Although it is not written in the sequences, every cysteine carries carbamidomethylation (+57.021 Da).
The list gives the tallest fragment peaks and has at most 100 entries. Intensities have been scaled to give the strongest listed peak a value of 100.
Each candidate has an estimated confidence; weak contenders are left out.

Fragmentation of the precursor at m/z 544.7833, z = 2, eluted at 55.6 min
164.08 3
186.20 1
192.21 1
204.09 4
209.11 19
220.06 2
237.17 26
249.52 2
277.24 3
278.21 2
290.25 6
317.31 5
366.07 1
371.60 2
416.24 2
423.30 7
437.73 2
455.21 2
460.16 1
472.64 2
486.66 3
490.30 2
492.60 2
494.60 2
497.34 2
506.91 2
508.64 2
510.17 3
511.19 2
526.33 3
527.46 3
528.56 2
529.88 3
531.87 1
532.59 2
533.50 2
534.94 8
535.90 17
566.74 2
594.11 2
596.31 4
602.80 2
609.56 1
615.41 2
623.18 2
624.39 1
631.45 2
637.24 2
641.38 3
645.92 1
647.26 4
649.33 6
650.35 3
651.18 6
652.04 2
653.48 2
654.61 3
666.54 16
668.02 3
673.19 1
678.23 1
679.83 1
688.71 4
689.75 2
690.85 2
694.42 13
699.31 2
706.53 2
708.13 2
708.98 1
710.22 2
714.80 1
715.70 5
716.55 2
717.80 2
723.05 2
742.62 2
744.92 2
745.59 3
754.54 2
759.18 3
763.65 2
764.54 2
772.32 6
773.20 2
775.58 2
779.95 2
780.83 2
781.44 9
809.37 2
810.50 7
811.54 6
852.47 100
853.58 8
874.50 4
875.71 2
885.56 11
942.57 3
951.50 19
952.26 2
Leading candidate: HVADAFMLGK
Match probability: 99%
Formula: C49H77N13O13S
Calculated mass: 1087.5485 Da
Precursor error: +3.3 ppm
Matched intensity: 57%
Neutral mass: 1087.552 Da
Identified fragments: 204.09 [y2]; 317.31 [y3]; 666.54 [y6]; 781.44 [y7]; 852.47 [y8]; 951.50 [y9]; 237.17 [b2]; 423.30 [b4]; 641.38 [b6]; 772.32 [b7]; 885.56 [b8]; 942.57 [b9]; 649.33 [y6-NH3]; 290.25 [b3-H2O]; 209.11 [a2]; 535.90 [precursor-H2O^2]; 650.35 [y6-NH3 isotope]; 773.20 [b7 isotope]; 853.58 [y8 isotope]

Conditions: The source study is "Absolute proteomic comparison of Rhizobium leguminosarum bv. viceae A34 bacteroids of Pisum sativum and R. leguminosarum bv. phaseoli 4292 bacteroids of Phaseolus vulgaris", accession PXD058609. Bacteroids purified from nodules, proteins acetone-precipitated, reduced, alkylated, digested with trypsin/Lys-C, spiked with Hi3 Phos B standard; nanoACQUITY UPLC 100 min gradient, LTQ-Orbitrap. Experimental condition: material: root nodule bacteroids. The protein sample was treated with trypsin for digestion. Tandem mass spectra were obtained on LTQ Orbitrap by means of CID fragmentation. Low-resolution MS/MS; allow 0.5 m/z on fragment masses.